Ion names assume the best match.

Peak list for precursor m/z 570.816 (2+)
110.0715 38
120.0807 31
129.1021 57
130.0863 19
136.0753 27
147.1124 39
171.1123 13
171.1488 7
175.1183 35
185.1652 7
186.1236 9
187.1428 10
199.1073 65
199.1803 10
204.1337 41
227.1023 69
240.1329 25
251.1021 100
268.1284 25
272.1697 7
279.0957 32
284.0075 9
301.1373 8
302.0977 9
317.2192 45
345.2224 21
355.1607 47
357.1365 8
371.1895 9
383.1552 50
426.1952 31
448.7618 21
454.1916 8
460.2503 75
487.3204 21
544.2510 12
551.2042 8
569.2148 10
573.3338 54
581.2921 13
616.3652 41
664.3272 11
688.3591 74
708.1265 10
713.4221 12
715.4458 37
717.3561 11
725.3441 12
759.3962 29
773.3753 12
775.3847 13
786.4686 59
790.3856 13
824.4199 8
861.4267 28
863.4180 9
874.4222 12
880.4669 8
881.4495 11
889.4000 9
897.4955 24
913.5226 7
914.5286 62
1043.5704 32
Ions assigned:
| m/z | ion |
|---|---|
| 129.1021 | y1-H2O |
| 130.0863 | y1-NH3 |
| 147.1124 | y1 |
| 171.1123 | int AV |
| 186.1236 | y2-H2O |
| 199.1073 | a2 |
| 204.1337 | y2 |
| 227.1023 | b2 |
| 317.2192 | y3 |
| 355.1607 | b3 |
| 371.1895 | int AVEA |
| 426.1952 | b4 |
| 448.7618 | y9-H2O²⁺ |
| 487.3204 | y5 |
| 616.3652 | y6 |
| 725.3441 | b7 |
| 786.4686 | y8 |
| 824.4199 | b8 |
| 897.4955 | y9-NH3 |
| 914.5286 | y9 |
| 1043.5704 | y10 |
Likeliest peptide: PEQAVEAVLGK
Confidence: confident, 99%
Share of listed intensity explained: 43%
From protein: Lethal(2) giant larvae protein homolog 1 (LLGL1, Q15334)
Neutral mass: 1139.617 Da
Order taken from the database: none

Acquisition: Source organism: Homo sapiens. Cleaved with trypsin. Fragmented using HCD.